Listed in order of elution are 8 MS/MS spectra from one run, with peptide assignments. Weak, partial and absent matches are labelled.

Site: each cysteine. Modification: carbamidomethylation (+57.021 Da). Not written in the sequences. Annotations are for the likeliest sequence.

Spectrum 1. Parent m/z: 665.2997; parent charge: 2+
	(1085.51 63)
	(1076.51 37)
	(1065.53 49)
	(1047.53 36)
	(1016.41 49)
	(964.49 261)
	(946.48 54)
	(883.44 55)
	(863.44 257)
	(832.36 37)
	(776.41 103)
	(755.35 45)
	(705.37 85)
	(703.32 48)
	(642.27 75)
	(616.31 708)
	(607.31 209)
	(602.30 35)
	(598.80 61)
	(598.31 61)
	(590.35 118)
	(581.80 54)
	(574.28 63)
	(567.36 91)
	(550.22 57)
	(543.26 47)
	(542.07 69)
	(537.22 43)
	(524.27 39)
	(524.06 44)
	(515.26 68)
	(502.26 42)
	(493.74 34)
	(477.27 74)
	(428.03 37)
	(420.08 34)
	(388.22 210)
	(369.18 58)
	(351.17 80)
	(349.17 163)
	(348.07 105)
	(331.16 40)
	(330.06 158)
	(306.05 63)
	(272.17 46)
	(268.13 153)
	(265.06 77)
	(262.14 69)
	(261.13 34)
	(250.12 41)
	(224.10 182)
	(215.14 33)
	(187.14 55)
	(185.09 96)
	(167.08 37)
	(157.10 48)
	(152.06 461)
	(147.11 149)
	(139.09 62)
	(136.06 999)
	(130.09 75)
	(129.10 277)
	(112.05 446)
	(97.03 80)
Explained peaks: p-H3PO4++ 616.31; y1-H2O 129.10; y9 964.49; y8 863.44; y3 349.17; b3-H3PO4 268.13; y1 147.11; y5 590.35; y7 776.41; y6 705.37; b2 265.06; b7-H3PO4 642.27; y1-NH3 130.09; y4 477.27; y2 262.14; b11-H3PO4 1085.51; b4-H3PO4 369.18; b9-H3PO4 883.44; y9-H2O 946.48; y11++ 581.80; y10 1065.53; b11-H3PO4++ 543.26; b8-H3PO4 755.35; y3-H2O 331.16; y10-H2O++ 524.27; b2-H3PO4 167.08; y10-H2O 1047.53
Peptide: S[+79.9663]PTTSADLKSDK
Confidence: near certain

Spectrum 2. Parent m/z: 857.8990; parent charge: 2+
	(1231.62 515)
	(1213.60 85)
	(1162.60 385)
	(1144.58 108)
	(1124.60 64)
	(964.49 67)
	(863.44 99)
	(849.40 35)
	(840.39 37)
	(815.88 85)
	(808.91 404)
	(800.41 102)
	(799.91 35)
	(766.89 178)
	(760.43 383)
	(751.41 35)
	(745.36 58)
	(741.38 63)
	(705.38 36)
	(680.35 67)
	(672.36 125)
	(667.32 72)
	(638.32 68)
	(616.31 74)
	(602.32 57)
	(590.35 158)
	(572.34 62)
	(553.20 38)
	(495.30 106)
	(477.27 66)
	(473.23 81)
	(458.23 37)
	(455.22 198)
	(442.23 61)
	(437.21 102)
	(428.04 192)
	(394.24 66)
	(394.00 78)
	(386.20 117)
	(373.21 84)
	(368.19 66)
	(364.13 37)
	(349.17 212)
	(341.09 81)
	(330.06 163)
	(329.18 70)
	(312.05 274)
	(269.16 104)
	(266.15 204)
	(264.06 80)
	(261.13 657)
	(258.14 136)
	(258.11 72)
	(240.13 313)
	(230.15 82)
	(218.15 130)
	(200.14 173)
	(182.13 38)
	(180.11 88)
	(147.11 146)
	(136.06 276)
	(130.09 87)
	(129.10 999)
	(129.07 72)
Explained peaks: y1-H2O 129.10; y12-H3PO4 1231.62; p-H3PO4++ 808.91; y11 1162.60; y3 349.17; b5-H3PO4 455.22; y5 590.35; y1 147.11; b4 386.20; y11-H2O 1144.58; y8 863.44; y1-NH3 130.09; y12-H3PO4++ 616.31; b3 258.11; b2 129.07; internal AEK 329.18; y9 964.49; y13-H3PO4++ 680.35; y4 477.27; b4-H2O 368.19; y5-H2O 572.34; b5 553.20; internal PTTSA 458.23; y6 705.38; p-NH3++ 849.40
Peptide: GAEKS[+79.9663]PTTSADLKSDK
Confidence: near certain

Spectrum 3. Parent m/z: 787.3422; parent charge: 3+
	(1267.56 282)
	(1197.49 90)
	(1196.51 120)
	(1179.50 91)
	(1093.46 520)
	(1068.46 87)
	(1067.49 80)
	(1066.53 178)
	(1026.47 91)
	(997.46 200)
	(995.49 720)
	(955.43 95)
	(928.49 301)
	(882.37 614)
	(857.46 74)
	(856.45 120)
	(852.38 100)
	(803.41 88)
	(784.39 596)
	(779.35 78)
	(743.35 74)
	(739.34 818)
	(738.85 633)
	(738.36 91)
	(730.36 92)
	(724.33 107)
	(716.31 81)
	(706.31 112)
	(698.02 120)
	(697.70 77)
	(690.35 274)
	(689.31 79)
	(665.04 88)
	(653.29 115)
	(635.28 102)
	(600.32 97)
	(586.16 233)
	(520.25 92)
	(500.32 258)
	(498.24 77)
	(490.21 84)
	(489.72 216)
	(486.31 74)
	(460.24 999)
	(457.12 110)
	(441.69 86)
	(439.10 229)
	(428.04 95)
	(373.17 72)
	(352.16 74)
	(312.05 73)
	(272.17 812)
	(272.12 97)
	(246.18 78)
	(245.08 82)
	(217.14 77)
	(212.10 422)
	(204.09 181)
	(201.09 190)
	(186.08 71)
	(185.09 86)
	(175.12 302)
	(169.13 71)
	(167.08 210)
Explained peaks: y2 272.17; y10-H3PO4 995.49; y8 882.37; y8-H3PO4 784.39; y10 1093.46; internal PN 212.10; y1 175.12; b13 1267.56; b10-H2O++ 489.72; internal PS-H2O 167.08; internal AE 201.09; b4-H2O++ 204.09; y11-H3PO4 1066.53; b12 1196.51; b6 653.29; b7-H2O 706.31; b7 724.33; b6-H2O 635.28; b8 852.38; internal AEA 272.12; b5-H2O 520.25; b12-NH3 1179.50; internal PS 185.09; y8++ 441.69; b10-NH3++ 490.21; b16-H2O++ 779.35; internal PSTS 373.17
Peptide: EHASIDAQSGAEAPNPSTSAS[+79.9663]PR
Confidence: likely
Also possible: EHASIDAQSGAEAPNPSTS[+79.9663]ASPR - long shot; EHASIDAQSGAEAPNPST[+79.9663]SASPR - long shot
The site of the modification is ambiguous.

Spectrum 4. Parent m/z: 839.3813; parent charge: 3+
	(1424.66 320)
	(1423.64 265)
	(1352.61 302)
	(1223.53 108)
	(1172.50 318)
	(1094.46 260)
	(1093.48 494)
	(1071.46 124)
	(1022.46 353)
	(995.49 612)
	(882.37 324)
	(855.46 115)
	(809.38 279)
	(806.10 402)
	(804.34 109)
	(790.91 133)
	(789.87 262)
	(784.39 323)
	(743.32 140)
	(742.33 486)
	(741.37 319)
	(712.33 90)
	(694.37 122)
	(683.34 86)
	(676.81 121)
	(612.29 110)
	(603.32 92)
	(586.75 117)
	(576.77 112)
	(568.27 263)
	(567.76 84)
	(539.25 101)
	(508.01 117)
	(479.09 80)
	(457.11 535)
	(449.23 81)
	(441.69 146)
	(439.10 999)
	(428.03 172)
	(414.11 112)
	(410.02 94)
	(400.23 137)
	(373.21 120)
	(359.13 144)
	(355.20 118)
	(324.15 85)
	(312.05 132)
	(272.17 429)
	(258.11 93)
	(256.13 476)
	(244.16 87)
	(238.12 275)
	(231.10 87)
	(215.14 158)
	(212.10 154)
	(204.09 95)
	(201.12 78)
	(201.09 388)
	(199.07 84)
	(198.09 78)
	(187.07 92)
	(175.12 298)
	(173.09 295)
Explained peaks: y10-H3PO4 995.49; y10 1093.48; y2 272.17; y8 882.37; y8-H3PO4 784.39; b13 1352.61; y1 175.12; b7 809.38; b14 1423.64; b11-NH3++ 568.27; y8++ 441.69; b6 694.37; b13++ 676.81; b11++ 576.77; b12++ 612.29; b10-H2O++ 539.25; internal GAE 258.11; b14++ 712.33; b11-H2O++ 567.76
Peptide: REHASIDAQSGAEAPNPSTSAS[+79.9663]PR
Confidence: likely
Also possible: REHASIDAQSGAEAPNPSTS[+79.9663]ASPR - long shot; REHASIDAQSGAEAPNPST[+79.9663]SASPR - long shot
The site of the modification is ambiguous.

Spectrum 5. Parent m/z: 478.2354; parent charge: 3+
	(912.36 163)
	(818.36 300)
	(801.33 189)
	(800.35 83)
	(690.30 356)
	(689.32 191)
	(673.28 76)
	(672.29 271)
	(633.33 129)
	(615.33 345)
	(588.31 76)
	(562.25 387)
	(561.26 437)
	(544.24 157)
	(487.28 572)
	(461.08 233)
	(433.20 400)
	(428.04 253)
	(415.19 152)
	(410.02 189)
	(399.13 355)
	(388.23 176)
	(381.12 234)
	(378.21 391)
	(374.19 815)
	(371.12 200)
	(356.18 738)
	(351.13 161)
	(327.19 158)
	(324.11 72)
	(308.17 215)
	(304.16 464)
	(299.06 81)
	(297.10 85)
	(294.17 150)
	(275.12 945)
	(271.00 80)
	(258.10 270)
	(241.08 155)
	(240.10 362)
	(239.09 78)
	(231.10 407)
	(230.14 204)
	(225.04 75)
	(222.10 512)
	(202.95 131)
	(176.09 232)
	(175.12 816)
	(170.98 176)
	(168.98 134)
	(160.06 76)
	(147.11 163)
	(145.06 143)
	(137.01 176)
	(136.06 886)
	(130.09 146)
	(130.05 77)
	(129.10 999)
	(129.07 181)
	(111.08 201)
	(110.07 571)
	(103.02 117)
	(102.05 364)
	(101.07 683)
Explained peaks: y1 175.12; imm. Q 101.07; y2 304.16; y4 561.26; b2 231.10; imm. E 102.05; y5 690.30; y5-H2O 672.29; y4-NH3 544.24; y3-NH3 415.19; y5-NH3 673.28
Peptide: TEAELAKEEQER
Confidence: very likely

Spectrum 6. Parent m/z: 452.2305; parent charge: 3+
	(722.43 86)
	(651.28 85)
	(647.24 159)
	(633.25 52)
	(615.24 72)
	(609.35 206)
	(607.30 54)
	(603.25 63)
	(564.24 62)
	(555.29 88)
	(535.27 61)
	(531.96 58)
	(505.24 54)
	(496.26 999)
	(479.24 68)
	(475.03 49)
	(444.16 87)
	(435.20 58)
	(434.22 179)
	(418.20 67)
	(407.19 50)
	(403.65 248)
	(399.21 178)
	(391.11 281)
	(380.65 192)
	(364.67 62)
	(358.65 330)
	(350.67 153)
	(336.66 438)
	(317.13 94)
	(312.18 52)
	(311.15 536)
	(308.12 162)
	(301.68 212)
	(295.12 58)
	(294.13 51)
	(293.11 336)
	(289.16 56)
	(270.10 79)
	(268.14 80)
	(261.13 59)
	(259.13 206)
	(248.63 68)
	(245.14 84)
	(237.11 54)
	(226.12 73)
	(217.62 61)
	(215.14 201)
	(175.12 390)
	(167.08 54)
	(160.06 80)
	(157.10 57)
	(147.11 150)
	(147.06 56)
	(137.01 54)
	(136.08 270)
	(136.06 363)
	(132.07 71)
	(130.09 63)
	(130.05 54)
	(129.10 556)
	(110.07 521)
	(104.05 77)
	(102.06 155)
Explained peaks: y4 496.26; imm. H 110.07; y1 175.12; y5 609.35; b4-H3PO4 434.22; y3 399.21; b5-H2O++ 308.12; b5++ 317.13; y6 722.43; b5-H3PO4++ 268.14; b5-H2O 615.24; y4-NH3 479.24; y4++ 248.63; b6-H2O++ 364.67; b4-H3PO4++ 217.62; b5-H3PO4 535.27; y2 312.18; b5 633.25
Peptide: RAS[+79.9663]HTLLPSHR
Confidence: near certain

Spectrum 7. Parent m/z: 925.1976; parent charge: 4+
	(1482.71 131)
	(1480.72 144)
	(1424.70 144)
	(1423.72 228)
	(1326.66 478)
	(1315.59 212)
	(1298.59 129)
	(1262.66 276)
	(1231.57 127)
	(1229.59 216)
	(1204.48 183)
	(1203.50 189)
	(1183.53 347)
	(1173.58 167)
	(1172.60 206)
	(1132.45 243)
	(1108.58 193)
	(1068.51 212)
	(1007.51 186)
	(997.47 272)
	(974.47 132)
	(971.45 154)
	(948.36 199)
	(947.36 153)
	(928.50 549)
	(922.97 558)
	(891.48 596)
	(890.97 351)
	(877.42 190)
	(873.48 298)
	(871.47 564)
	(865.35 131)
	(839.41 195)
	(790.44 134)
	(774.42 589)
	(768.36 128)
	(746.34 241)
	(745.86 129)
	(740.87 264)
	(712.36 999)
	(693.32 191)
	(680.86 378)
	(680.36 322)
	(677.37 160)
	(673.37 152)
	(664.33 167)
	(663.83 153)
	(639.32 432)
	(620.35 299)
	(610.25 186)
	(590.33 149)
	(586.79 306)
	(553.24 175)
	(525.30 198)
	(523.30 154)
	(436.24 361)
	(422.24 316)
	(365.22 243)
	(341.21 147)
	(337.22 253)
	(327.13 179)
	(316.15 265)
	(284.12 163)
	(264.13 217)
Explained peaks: y15++ 712.36; b9-H3PO4 891.48; y8 774.42; y9 871.47; y20++ 922.97; y10 928.50; y14 1326.66; y15-CH4SO++ 13C 680.86; y9++ 436.24; y20-CH4SO++ 890.97; b11-H2O 1183.53; y15-CH4SO++ 680.36; internal PGPLG 422.24; y12++ 586.79; y6 620.35; y14-CH4SO 1262.66; y16++ 740.87; internal PGPL 365.22; y15 1423.72; y13 1229.59; b12 1315.59; b10-H2O 1068.51; y12 1172.60; b5-H3PO4 525.30; y12-CH4SO 1108.58; internal PDNPAD 610.25; internal PDN 327.13; internal PPGPM[+15.9949]G 553.24; y14++ 13C 664.33; internal PAD 284.12; y7 677.37; b9-H2O 971.45; y5 523.30; y14++ 663.83; y16 1480.72; b8-H3PO4 790.44
Peptide: EKVVS[+79.9663]PPATPDNPADSPAPGPLGPPGPM[+15.9949]GPPGPPGPPR
Confidence: very likely

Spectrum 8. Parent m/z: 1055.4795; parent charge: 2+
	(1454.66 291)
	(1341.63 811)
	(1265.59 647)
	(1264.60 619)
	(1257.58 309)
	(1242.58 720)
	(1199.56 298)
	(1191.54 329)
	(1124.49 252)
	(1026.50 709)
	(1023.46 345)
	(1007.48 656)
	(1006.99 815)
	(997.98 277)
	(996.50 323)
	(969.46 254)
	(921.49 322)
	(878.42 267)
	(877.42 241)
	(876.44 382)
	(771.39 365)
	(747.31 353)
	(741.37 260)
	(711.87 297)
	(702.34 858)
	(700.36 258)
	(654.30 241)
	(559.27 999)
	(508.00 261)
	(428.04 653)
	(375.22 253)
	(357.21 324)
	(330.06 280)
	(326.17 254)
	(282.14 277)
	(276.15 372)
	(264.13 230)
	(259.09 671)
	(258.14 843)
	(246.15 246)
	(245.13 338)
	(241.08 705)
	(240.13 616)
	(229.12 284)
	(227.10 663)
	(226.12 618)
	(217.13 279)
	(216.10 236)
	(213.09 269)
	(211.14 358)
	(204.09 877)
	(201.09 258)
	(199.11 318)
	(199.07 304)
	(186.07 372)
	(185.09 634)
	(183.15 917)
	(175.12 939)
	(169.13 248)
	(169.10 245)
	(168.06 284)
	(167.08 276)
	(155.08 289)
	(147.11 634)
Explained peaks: y5 559.27; y2-H2O 258.14; y10-H3PO4 1026.50; b2-H2O 241.08; b2 259.09; y1 147.11; y2 276.15; b7 771.39; internal GVVT 357.21; b9-NH3 969.46; b6-H2O 654.30
Peptide: EEEKGVVTNGLDLS[+79.9663]PADEK
Confidence: very likely

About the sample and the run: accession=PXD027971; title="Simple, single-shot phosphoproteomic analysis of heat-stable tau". The study's record names Macaca mulatta and Rattus norvegicus. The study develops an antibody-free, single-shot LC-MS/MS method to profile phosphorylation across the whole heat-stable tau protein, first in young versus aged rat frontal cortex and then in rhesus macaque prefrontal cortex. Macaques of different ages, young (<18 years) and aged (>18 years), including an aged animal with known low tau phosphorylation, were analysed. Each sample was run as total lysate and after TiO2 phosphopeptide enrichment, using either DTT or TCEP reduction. Experimental condition: material: dorsolateral prefrontal cortex; time: 28.6 years of age; age group: aged; extract: heat-stable fraction, TiO2 phosphopeptide enrichment. Protease used: trypsin. Tandem mass spectra were obtained on Q Exactive.